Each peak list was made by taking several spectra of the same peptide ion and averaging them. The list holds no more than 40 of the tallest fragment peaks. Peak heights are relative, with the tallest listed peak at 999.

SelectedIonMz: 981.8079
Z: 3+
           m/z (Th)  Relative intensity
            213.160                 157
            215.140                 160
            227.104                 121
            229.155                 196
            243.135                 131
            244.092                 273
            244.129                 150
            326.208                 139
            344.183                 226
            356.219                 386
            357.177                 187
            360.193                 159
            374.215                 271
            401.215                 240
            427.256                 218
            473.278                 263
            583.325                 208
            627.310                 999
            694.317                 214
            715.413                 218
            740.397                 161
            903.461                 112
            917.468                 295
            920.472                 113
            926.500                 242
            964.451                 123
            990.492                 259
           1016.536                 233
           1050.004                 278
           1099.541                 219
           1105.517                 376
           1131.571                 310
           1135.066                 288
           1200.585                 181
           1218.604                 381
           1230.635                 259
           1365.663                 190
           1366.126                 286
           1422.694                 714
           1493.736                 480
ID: VLDDTMAVADILTSMVVDVSDLLDQAR plus a potassium ion in place of a proton (+37.956 Da), site not determined (very likely)
Peak labels:
  213.160 b2
  357.177 int. LDQ
  374.215 y3
  715.413 y6
  917.468 y8
  1016.536 y9
  1050.004 y19^2
  1099.541 y20^2
  1131.571 y10
  1135.066 y21^2
  1200.585 y22^2
  1230.635 y11
  1366.126 y25^2
  1422.694 y26^2

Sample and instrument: Sample origin: Escherichia coli. Fragmentation by HCD.